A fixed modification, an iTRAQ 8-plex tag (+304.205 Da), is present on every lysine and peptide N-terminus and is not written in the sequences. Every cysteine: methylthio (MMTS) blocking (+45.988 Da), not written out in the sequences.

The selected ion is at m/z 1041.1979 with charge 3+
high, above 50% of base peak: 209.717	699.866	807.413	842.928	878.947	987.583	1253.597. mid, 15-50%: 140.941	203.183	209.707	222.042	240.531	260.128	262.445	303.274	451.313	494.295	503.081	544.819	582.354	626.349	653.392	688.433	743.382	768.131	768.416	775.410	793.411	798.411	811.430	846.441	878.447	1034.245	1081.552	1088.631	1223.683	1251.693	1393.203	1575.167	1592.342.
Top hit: RVQLADTYM[+15.9949]SQAALGDANQDAMK (confident, 99%)
Modifications: oxidation on M9
Calculated monoisotopic mass: 3120.5793 Da
Precursor error: -2.4 ppm
Backbone bonds with an ion: 15 of 22
Peak labels: 451.313 y1 | 494.295 b6²⁺ | 544.819 b7²⁺ | 582.354 y2 | 626.349 b8²⁺ | 653.392 y3 | 688.433 b3 | 699.866 b9²⁺ | 743.382 b10²⁺ | 768.416 y4 | 798.411 b11-H2O²⁺ | 807.413 b11²⁺ | 842.928 b12²⁺ | 878.447 b13²⁺ | 878.947 b13²⁺ iso1 | 987.583 b6 | 1081.552 y7 | 1088.631 b7 | 1251.693 b8 | 1253.597 y9

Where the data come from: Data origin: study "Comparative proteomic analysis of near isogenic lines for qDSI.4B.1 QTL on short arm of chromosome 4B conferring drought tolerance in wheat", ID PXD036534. organism=Triticum aestivum. Conditions of this sample: strain: near-isogenic line pair qDSI.4B.1-8; material: flag leaf; time: 7 days after anthesis; fraction: 8. The digesting enzyme was trypsin. The instrument used was Q Exactive HF.